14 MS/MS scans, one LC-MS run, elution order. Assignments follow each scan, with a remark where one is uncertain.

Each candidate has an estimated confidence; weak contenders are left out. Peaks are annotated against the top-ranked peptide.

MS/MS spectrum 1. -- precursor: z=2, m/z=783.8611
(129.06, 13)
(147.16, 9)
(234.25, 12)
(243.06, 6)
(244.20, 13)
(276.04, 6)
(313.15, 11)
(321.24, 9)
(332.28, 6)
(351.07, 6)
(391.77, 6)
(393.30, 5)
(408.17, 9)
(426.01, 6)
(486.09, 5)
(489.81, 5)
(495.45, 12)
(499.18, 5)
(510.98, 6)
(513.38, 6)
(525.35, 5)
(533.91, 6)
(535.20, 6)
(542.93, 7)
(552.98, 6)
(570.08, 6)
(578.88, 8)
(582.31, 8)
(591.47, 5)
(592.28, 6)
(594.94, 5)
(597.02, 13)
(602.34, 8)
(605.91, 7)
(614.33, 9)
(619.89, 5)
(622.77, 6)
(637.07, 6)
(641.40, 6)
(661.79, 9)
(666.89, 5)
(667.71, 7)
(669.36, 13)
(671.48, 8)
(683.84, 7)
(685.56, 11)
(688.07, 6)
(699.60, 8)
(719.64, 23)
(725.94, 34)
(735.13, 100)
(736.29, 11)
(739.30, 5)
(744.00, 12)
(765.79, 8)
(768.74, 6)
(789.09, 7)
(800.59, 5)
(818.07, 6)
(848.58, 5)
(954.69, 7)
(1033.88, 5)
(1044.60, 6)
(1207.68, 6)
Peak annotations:
129.06 y1-H2O or a1
147.16 y1
234.25 y2
244.20 b2
313.15 b3-H3PO4
321.24 y3
393.30 b3-H2O
408.17 y4
495.45 y5
513.38 b5-H3PO4
578.88 y12²⁺
582.31 y6
669.36 y7
735.13 precursor-H3PO4²⁺
800.59 b8-H3PO4
Call: RSS(ph)ISSTVSSSSSSK
Estimated probability: 0.55
Lower-ranked matches: RS(ph)SISSTVSSSSSSK [0.20]; RSSIS(ph)STVSSSSSSK [0.15]
The site of the modification is ambiguous.

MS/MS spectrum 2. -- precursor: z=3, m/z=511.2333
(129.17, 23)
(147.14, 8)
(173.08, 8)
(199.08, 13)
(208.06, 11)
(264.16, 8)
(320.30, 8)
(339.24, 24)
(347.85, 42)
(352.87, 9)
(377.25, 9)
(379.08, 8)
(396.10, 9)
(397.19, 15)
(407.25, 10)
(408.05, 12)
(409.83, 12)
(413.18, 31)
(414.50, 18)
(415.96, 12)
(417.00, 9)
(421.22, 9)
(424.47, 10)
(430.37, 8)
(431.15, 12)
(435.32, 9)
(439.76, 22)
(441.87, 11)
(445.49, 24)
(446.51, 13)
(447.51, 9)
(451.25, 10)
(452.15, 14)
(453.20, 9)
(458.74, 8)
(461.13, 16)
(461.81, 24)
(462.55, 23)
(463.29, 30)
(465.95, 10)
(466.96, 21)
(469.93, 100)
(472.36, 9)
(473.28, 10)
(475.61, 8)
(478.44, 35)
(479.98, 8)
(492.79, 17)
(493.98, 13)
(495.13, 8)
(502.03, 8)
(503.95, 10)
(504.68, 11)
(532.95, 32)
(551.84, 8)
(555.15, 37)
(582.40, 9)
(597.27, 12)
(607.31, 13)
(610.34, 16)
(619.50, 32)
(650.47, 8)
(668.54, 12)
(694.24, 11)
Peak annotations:
147.14 y1
347.85 y6²⁺
407.25 y3
414.50 b8-H3PO4²⁺
439.76 y8²⁺
463.29 b8²⁺
478.44 precursor-H3PO4³⁺
607.31 y5
694.24 y6
Call: KT(ph)QESSPSAEM(ox)IK
Estimated probability: 0.35
Lower-ranked matches: KTQESS(ph)PSAEM(ox)IK [0.35]; KTQES(ph)SPSAEM(ox)IK [0.15]; something else [0.15]
The site of the modification is ambiguous.

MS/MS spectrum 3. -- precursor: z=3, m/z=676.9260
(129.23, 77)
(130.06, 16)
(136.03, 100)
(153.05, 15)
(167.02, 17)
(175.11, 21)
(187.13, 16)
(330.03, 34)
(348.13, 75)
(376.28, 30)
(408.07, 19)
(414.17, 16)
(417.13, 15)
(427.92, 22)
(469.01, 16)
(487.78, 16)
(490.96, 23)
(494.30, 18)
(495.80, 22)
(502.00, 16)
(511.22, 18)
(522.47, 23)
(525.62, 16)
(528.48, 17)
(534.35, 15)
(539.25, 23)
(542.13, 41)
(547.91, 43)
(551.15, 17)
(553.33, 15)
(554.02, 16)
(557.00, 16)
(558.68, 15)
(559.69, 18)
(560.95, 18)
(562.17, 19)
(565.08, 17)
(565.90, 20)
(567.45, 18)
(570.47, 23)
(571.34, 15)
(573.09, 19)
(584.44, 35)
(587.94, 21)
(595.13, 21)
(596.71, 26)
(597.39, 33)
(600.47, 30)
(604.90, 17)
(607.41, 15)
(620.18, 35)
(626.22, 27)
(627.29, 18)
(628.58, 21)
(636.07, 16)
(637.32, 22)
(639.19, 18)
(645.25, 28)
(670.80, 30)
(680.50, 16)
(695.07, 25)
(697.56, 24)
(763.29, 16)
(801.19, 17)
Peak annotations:
136.03 imm(Y)
175.11 y1
376.28 y3
539.25 y4
626.22 y5 or b6-H2O
763.29 y6
Call: SS(ph)SSNTLNNNS(ph)HSYSNR
Estimated probability: 0.20
Lower-ranked matches: S(ph)SSSNTLNNNS(ph)HSYSNR [0.15]; SSS(ph)SNTLNNNS(ph)HSYSNR [0.15]; SSSS(ph)NTLNNNS(ph)HSYSNR [0.10]; something else [0.40]
The site of the modification is ambiguous.

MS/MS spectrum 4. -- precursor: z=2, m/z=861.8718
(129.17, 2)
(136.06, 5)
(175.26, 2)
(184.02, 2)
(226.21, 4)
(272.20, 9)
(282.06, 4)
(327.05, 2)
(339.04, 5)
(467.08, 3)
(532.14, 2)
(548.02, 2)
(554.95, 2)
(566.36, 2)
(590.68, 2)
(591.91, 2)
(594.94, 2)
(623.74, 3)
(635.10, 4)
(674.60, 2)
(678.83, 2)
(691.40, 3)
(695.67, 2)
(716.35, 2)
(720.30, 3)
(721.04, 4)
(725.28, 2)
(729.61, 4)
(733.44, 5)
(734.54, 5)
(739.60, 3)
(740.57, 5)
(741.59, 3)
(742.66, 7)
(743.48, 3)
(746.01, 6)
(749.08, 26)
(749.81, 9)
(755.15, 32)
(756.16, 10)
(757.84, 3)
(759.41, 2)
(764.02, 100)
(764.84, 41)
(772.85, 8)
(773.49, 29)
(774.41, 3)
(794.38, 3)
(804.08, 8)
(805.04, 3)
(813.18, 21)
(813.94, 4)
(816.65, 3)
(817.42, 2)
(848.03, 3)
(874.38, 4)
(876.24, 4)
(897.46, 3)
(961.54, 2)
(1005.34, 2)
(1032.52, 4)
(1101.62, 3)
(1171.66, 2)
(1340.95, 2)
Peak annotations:
175.26 y1
226.21 b2-H3PO4
339.04 b3-H3PO4
773.49 y7
774.41 y7+i
813.18 precursor-H3PO4²⁺
874.38 y8
961.54 y9
1032.52 y10
1101.62 y11-H3PO4
Call: S(ph)RISS(ph)ASTPQTSQGR
Estimated probability: 0.65
Lower-ranked matches: S(ph)RIS(ph)SASTPQTSQGR [0.25]
The site of the modification is ambiguous.

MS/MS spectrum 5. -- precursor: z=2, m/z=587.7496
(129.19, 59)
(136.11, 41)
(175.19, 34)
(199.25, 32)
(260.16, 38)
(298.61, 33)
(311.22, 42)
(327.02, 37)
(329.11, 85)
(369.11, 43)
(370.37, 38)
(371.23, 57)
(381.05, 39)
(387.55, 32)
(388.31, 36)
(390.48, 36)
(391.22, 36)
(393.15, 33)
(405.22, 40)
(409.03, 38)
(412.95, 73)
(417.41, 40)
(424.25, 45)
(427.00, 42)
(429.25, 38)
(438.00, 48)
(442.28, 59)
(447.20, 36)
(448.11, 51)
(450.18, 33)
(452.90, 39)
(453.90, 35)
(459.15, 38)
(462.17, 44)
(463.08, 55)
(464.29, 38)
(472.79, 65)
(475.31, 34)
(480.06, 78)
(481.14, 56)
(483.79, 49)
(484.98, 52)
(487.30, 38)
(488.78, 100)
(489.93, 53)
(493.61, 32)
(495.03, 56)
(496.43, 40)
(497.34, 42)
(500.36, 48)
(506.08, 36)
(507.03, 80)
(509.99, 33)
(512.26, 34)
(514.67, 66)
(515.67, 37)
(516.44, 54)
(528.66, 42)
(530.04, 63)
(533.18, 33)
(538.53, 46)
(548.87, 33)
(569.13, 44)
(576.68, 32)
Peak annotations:
329.11 b3
391.22 y3
538.53 precursor-H3PO4²⁺
Call: QSLSNSS(ph)PM(ox)K
Estimated probability: 0.65
Lower-ranked matches: QSLSNS(ph)SPM(ox)K [0.10]; QSLS(ph)NSSPM(ox)K [0.05]; something else [0.20]
The site of the modification is ambiguous.

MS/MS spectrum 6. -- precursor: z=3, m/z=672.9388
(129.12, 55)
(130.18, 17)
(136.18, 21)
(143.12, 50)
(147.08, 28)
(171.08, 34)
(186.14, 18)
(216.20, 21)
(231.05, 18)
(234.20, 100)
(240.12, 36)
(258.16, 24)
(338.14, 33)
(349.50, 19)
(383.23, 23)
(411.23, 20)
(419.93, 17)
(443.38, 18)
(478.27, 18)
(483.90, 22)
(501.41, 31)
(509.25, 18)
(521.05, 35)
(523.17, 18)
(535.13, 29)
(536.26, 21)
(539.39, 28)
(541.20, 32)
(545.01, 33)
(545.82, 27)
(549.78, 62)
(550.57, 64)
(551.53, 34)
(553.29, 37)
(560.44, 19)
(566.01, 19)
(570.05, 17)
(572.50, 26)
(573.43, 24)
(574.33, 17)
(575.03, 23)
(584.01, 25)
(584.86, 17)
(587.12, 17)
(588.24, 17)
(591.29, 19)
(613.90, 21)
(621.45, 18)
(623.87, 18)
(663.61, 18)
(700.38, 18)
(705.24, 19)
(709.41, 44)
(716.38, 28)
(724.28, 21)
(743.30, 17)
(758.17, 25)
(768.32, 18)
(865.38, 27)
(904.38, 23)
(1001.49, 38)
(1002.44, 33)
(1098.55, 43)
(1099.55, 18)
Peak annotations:
129.12 y1-H2O
143.12 a2
147.08 y1
171.08 b2
216.20 y2-H2O
234.20 y2
240.12 b3-H3PO4
338.14 b3
478.27 y4
501.41 y9²⁺
549.78 y10²⁺
553.29 b6-H3PO4
591.29 y11-H3PO4²⁺
716.38 y6
904.38 y8
1001.49 y9
1098.55 y10
1099.55 y10+i
Call: AVS(ph)PTDST(ph)PPSTHTEDSK
Estimated probability: 0.85
Lower-ranked matches: AVS(ph)PTDS(ph)TPPSTHTEDSK [0.10]
The site of the modification is ambiguous.

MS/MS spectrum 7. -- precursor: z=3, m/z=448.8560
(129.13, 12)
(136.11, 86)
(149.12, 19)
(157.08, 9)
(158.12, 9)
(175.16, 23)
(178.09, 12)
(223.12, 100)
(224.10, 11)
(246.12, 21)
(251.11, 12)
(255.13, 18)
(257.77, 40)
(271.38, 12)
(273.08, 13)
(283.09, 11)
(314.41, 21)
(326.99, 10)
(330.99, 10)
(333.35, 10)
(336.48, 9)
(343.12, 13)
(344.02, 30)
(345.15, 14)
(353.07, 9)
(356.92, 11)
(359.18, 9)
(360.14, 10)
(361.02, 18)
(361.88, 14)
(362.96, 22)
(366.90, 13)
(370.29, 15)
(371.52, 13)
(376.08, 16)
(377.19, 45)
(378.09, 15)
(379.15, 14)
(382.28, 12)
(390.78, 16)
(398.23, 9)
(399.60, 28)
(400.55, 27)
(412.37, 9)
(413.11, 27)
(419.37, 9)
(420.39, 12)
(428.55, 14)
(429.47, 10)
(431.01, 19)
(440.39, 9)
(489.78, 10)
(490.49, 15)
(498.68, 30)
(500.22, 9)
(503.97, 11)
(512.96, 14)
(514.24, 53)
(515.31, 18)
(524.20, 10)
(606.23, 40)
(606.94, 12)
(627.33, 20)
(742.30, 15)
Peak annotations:
136.11 imm(Y)
157.08 y1-H2O
175.16 y1
223.12 a2
246.12 y2
251.11 b2
257.77 y4²⁺
314.41 y5²⁺
359.18 y3-H2O
377.19 y3
378.09 y3+i
498.68 y9-H3PO4²⁺
514.24 y4
515.31 y4+i
627.33 y5
742.30 y6
Call: SYS(ph)ANDLHMAR
Estimated probability: 0.90
Lower-ranked matches: S(ph)YSANDLHMAR [0.05]
The site of the modification is ambiguous.

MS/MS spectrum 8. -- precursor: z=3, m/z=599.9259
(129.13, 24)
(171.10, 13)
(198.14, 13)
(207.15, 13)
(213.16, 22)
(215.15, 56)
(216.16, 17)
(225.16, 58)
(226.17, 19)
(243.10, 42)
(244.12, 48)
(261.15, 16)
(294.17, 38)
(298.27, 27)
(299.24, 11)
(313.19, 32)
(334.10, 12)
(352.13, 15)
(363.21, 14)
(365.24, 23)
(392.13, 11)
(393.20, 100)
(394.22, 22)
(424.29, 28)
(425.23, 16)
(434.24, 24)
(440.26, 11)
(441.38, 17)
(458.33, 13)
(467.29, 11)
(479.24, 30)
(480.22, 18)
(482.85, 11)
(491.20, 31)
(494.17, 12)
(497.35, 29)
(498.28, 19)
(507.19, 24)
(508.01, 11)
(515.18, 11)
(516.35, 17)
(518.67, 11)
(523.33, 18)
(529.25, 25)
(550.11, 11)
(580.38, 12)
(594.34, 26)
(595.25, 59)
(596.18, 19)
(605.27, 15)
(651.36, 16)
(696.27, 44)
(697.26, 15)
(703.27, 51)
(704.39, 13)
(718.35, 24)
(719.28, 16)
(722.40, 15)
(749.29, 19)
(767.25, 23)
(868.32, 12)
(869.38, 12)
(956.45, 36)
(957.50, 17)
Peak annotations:
129.13 y1-H2O
225.16 b2
244.12 y2
294.17 b3-H3PO4
298.27 y5²⁺
313.19 y3-H3PO4
352.13 b6²⁺
392.13 b3
393.20 b4-H3PO4
394.22 b4-H3PO4+i
467.29 b9-H3PO4²⁺
491.20 b4
497.35 y5-H3PO4
507.19 b9-H2O²⁺
516.35 b9²⁺
595.25 y5
596.18 y5+i
605.27 b6-H3PO4 or y12-H3PO4²⁺
696.27 y6
697.26 y6+i
703.27 b6
704.39 b6+i
718.35 b7-H3PO4
749.29 y7-H2O
767.25 y7
868.32 y8
Call: SHS(ph)VPDLNTATPSS(ph)PK
Estimated probability: 0.85
Lower-ranked matches: S(ph)HSVPDLNTATPSS(ph)PK [0.10]
The site of the modification is ambiguous.

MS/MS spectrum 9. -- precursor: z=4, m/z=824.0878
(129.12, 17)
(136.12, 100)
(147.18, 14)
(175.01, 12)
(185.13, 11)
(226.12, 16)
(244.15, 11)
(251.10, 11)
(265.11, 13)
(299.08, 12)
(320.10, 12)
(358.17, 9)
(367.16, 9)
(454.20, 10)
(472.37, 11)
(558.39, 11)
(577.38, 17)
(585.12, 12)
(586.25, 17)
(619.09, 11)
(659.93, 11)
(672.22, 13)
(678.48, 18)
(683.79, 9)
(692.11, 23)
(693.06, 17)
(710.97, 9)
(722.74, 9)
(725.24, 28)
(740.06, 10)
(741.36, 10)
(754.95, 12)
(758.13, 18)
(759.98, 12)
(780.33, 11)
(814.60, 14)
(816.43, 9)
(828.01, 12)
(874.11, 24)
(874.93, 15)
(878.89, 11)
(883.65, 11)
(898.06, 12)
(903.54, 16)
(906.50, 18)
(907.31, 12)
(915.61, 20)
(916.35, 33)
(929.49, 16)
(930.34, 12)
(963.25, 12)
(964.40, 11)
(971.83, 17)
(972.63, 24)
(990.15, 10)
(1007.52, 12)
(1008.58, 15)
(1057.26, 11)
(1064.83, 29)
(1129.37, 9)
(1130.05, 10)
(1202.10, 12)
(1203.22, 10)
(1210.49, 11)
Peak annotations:
129.12 y1-H2O
136.12 imm(Y)
147.18 y1
175.01 b2
320.10 b3-H2O
367.16 y3-H2O
454.20 y4-H2O
472.37 y4
814.60 y7
816.43 y14²⁺
874.11 y15²⁺
898.06 b16-H3PO4²⁺
915.61 y16-H3PO4²⁺
929.49 y8
930.34 y8+i
1007.52 y18-H3PO4²⁺
Call: SSYSSTYYENALT(ph)DDDNDDKDNDISHTK
Estimated probability: 0.98

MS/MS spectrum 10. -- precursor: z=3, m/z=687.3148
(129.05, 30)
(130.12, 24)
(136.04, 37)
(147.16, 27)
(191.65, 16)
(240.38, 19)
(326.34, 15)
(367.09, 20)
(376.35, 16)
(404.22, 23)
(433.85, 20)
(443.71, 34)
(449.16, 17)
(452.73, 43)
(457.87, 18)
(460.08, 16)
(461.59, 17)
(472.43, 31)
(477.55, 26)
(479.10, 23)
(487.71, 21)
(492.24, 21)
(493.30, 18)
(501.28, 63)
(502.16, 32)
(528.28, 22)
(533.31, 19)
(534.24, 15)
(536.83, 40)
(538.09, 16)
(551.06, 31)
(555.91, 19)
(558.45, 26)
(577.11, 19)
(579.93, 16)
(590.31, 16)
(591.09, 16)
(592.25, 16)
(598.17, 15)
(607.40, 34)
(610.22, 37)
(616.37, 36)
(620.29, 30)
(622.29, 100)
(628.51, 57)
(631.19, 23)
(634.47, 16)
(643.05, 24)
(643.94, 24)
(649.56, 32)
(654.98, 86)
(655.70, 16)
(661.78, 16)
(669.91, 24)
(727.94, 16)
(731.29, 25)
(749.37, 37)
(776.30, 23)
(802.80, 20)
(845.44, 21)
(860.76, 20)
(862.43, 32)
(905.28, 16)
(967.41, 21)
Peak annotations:
129.05 a1 or y1-H2O
136.04 imm(Y)
147.16 y1
191.65 b3-H3PO4²⁺
376.35 b6-H3PO4²⁺
404.22 y4
457.87 b7-H3PO4²⁺
501.28 b8-H3PO4²⁺
533.31 y5
551.06 b9-H3PO4²⁺
607.40 b10-H3PO4²⁺
620.29 y6
654.98 precursor-H3PO4³⁺
731.29 y7-H2O or y13-H2O²⁺
749.37 y7
862.43 y8
Call: RRS(ph)TST(ph)YSVIESESGLK
Estimated probability: 0.30
Lower-ranked matches: RRS(ph)TS(ph)TYSVIESESGLK [0.20]; RRS(ph)T(ph)STYSVIESESGLK [0.15]; RRS(ph)TSTY(ph)SVIESESGLK [0.05]; something else [0.30]
The site of the modification is ambiguous.

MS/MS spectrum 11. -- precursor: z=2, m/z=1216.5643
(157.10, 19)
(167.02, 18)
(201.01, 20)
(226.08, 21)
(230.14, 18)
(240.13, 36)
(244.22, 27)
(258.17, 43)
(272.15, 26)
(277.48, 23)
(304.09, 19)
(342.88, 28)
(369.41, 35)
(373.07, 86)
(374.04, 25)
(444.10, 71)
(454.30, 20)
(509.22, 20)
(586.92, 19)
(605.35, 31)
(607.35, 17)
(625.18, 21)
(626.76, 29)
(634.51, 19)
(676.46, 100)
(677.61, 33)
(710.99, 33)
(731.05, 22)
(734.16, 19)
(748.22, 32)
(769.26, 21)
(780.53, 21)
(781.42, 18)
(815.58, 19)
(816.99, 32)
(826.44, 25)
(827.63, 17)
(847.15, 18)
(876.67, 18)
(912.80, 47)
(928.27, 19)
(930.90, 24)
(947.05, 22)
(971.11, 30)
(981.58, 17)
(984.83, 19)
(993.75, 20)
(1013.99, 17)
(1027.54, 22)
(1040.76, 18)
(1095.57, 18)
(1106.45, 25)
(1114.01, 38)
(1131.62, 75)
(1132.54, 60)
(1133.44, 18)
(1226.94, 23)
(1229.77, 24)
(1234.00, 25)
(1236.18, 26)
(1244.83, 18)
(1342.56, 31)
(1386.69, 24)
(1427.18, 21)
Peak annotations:
157.10 y1-H2O
272.15 y2
369.41 y3
444.10 b5-NH3
676.46 y6
677.61 y6+i
826.44 y7-NH3
827.63 y7-NH3+i
1131.62 y11-H3PO4
1229.77 y11
1244.83 y12-H3PO4
1342.56 y12
Call: GDNSSENEVSAIPTTSS(ph)PPLPPR
Estimated probability: 0.75
Lower-ranked matches: GDNSSENEVSAIPTTS(ph)SPPLPPR [0.10]; something else [0.15]
The site of the modification is ambiguous.

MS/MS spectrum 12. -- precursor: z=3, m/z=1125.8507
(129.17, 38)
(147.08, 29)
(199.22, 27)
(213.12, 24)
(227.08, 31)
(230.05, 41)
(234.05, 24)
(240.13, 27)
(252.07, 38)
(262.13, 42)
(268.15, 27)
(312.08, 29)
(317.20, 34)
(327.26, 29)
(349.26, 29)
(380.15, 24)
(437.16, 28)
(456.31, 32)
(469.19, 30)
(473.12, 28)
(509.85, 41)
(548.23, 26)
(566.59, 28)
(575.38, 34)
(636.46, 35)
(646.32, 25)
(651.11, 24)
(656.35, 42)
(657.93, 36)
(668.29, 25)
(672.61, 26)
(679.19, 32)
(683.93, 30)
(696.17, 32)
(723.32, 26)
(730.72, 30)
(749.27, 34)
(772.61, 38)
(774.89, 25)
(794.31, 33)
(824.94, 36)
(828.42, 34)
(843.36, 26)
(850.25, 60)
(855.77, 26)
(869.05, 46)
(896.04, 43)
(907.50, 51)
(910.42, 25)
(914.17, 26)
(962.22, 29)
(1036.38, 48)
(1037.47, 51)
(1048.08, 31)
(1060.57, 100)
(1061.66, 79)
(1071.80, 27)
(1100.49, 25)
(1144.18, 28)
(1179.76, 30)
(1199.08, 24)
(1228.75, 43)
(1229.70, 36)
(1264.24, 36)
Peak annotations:
129.17 y1-H2O
147.08 y1
234.05 b2-H2O
252.07 b2
262.13 y2
380.15 b3
575.38 b10²⁺
636.46 y5 or b5
723.32 b6
749.27 y6
794.31 b7
850.25 y7
907.50 b8
910.42 b17-H2O²⁺
1036.38 b9
1060.57 y9
1061.66 y9+i
1228.75 y11
1229.70 y11+i
Call: NHQQQSAIELSEASENAET(ph)PAPLTLENMDK
Estimated probability: 0.45
Lower-ranked matches: NHQQQSAIELS(ph)EASENAETPAPLTLENMDK [0.35]; NHQQQSAIELSEAS(ph)ENAETPAPLTLENMDK [0.15]
The site of the modification is ambiguous.

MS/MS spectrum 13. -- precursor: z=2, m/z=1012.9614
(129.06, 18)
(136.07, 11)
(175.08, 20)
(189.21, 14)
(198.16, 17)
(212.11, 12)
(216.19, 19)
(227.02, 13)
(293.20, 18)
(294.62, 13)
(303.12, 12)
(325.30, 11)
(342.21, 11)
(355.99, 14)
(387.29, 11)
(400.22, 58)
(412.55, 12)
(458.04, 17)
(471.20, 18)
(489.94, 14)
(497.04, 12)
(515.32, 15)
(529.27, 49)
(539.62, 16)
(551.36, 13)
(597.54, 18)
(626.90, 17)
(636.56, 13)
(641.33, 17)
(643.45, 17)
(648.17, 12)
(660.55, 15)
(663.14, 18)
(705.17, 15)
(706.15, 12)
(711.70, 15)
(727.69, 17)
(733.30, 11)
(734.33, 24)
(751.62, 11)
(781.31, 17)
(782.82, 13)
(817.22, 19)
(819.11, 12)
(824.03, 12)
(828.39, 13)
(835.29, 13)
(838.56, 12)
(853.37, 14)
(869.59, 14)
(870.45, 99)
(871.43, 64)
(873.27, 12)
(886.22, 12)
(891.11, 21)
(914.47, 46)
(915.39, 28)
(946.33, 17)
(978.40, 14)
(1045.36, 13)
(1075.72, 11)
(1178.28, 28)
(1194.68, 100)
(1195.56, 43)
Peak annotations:
175.08 y1
189.21 b2
303.12 y2
400.22 y3
529.27 y4
733.30 b7-H3PO4
853.37 y7-NH3
870.45 y7
871.43 y7+i
1194.68 y10
1195.56 y10+i
Call: TSSQLS(ph)FPNIPEDEPQR
Estimated probability: 0.65
Lower-ranked matches: TSS(ph)QLSFPNIPEDEPQR [0.25]
The site of the modification is ambiguous.

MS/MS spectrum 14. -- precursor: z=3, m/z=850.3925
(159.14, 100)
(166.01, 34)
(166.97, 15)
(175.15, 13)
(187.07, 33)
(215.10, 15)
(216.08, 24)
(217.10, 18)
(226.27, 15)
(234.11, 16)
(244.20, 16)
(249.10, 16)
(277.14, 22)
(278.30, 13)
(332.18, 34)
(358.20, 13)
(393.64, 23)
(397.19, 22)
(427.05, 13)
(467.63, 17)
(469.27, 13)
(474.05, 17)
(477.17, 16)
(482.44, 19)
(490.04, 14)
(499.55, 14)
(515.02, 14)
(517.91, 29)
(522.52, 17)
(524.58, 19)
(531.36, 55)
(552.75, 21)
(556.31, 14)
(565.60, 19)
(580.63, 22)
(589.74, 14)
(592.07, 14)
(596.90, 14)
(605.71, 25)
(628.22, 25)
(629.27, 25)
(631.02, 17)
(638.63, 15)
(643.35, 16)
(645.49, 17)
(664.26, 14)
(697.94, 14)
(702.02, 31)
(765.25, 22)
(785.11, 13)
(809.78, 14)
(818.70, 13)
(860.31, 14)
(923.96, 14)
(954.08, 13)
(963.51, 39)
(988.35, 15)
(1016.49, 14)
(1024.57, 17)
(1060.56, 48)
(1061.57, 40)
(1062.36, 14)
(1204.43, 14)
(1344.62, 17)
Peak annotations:
159.14 a2
187.07 b2
216.08 y2-H2O
234.11 y2
482.44 y8²⁺
629.27 y11-H3PO4²⁺
765.25 y6
963.51 y8
1016.49 y17²⁺
1060.56 y9
1061.57 y9+i
1344.62 y12-H3PO4
Call: SVSDELDTFLSQS(ph)PPTFQQQSK
Estimated probability: 0.90
Lower-ranked matches: SVSDELDTFLS(ph)QSPPTFQQQSK [0.05]
The site of the modification is ambiguous.

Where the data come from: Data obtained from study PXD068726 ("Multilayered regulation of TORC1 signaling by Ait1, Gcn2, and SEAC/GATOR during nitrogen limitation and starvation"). Material from Saccharomyces cerevisiae was analysed. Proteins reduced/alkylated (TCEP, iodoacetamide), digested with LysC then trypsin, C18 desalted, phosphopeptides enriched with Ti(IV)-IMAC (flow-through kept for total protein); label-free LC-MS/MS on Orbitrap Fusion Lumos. Proteins were proteolysed with trypsin. The instrument in this experiment was Orbitrap Fusion Lumos. Expect fragment mass errors of up to 0.5 m/z.